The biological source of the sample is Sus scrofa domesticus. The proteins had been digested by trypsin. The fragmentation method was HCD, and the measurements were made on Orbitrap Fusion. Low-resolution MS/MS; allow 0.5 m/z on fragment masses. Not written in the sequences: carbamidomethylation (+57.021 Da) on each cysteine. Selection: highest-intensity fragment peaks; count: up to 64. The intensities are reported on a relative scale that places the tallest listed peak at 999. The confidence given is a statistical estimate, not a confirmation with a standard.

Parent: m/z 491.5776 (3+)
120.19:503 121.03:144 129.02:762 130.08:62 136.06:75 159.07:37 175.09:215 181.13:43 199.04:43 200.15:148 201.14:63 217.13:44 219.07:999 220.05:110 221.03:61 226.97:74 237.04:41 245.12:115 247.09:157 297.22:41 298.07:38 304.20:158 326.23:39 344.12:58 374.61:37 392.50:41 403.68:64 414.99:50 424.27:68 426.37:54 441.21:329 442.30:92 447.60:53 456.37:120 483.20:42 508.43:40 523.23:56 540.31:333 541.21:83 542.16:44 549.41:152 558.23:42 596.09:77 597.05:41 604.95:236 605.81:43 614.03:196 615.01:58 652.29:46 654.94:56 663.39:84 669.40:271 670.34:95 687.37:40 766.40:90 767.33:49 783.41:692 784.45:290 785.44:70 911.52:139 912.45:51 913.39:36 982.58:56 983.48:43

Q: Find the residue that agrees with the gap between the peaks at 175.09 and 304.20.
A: The spacing of 129.11 matches glutamate (E), whose residue mass is 129.04.

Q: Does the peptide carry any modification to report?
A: No, none to report.

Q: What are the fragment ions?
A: 175.09 (y1 +R), 304.20 (y2 +E), 441.21 (y3 +H), 540.31 (y4 +V), 669.40 (y5 +E), 783.41 (y6 +N), 911.52 (y7 +K), 456.37 (y7++), 982.58 (y8 +A), 549.41 (y9++ +D), 614.03 (y10++ +E), 663.39 (y11++ +V), 247.09 (b2 +FV), 424.27 (y3-NH3), 652.29 (y5-NH3), 766.40 (y6-NH3), 604.95 (y10-H2O++), 219.07 (a2), 120.19 (Imm-F), 442.30 (y3 isotope), 541.21 (y4 isotope), 670.34 (y5 isotope), 767.33 (y6-NH3 isotope), 784.45 (y6 isotope), 912.45 (y7 isotope), 983.48 (y8 isotope)

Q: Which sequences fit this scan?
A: FVEDAKNEVHER [0.99]

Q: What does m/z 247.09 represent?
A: m/z 247.09 represents b2, namely the first 2 residues (FV), charge 1+.

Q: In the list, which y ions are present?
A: y1, y2, y3, y4, y5, y6, y7, y8, y9, y10 and y11.